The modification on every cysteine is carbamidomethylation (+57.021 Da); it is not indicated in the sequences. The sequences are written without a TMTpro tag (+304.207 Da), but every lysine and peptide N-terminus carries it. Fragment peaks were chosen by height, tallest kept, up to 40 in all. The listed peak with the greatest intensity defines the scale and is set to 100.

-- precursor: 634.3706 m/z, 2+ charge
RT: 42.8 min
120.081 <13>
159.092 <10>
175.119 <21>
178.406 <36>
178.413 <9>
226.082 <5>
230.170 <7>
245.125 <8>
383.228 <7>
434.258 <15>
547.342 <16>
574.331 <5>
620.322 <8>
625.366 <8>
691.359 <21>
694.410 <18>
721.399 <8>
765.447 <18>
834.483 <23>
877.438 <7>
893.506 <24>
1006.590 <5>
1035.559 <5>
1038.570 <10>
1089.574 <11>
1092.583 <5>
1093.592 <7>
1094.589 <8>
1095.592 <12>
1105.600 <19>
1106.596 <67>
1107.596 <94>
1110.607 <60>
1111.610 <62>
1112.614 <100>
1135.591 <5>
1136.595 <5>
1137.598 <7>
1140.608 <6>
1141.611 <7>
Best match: EIFAQLSR, high
Mods: only the fixed ones | Elemental formula: C51[13C]7H95N13[15N]2O16 | Precursor error: +0.8 ppm | Bond coverage: 7 of 7 | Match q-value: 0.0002 | Observed mass: 1266.727 Da
Peaks accounted for:
120.081 <13> (imm(F))
159.092 <10> (n/a)
175.119 <21> (y1)
178.406 <36> (n/a)
178.413 <9> (n/a)
226.082 <5> (n/a)
230.170 <7> (n/a)
245.125 <8> (y2-NH3)
383.228 <7> (n/a)
434.258 <15> (b1)
547.342 <16> (b2)
574.331 <5> (y5)
620.322 <8> (n/a)
625.366 <8> (prec-H2O^2+)
691.359 <21> (n/a)
694.410 <18> (b3)
721.399 <8> (y6)
765.447 <18> (b4)
834.483 <23> (y7)
877.438 <7> (n/a)
893.506 <24> (b5)
1006.590 <5> (b6)
1035.559 <5> (n/a)
1038.570 <10> (n/a)
1089.574 <11> (n/a)
1092.583 <5> (n/a)
1093.592 <7> (n/a)
1094.589 <8> (n/a)
1095.592 <12> (n/a)
1105.600 <19> (n/a)
1106.596 <67> (n/a)
1107.596 <94> (n/a)
1110.607 <60> (n/a)
1111.610 <62> (n/a)
1112.614 <100> (n/a)
1135.591 <5> (n/a)
1136.595 <5> (n/a)
1137.598 <7> (n/a)
1140.608 <6> (n/a)
1141.611 <7> (n/a)

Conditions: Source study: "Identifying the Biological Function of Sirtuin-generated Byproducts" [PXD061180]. The specimen is from Homo sapiens. The sample: strain: HCT116; material: cell lysate; extract: soluble fraction after 48-58 °C heat gradient; multiplexed treatments: water control, O-acetyl-ADP-ribose, ADP-ribose, nicotinamide, NAD, AMP (1 mM each). Digestion: trypsin. Fragmentation by HCD; spectra measured on Orbitrap Fusion Lumos.